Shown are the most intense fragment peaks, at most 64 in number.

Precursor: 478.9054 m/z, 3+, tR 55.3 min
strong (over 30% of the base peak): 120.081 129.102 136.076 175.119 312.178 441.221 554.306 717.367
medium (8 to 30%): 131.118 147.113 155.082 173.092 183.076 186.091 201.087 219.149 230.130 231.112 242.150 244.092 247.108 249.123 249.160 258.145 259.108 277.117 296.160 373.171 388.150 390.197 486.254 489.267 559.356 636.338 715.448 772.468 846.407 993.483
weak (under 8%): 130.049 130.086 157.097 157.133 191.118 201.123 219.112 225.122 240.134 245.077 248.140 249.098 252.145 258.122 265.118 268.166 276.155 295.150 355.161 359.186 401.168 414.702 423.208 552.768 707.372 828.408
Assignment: EALQFEYIEHR, probability 99%
Modified residues: none
Formula: C65H95N17O20
Error: +0.3 ppm
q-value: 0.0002
From protein: Tyrosine phenol-lyase (tpl, Q73NN4)
Protein positions: 311-321
Peaks accounted for: 120.081 imm. F, 312.178 y2, 136.076 imm. Y, 717.367 y5, 175.119 y1, 441.221 y3, 554.306 y4, 846.407 y6, 173.092 a2, 249.123 internal-FE-28, 277.117 internal-FE, 242.150 internal-LQ, 993.483 y7, 201.087 b2, 183.076 b2-18, 259.108 internal-FE-18, 296.160 b3-18, 414.702 y6-18^2, 295.150 y2-17, 359.186 y5^2, 423.208 y3-18, 828.408 y6-18

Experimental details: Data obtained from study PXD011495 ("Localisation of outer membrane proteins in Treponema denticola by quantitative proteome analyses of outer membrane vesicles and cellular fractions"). The material is from Treponema denticola ATCC 35405. Conditions of this sample: strain: ATCC 35405. The digestion used trypsin. Instrument used: Q Exactive.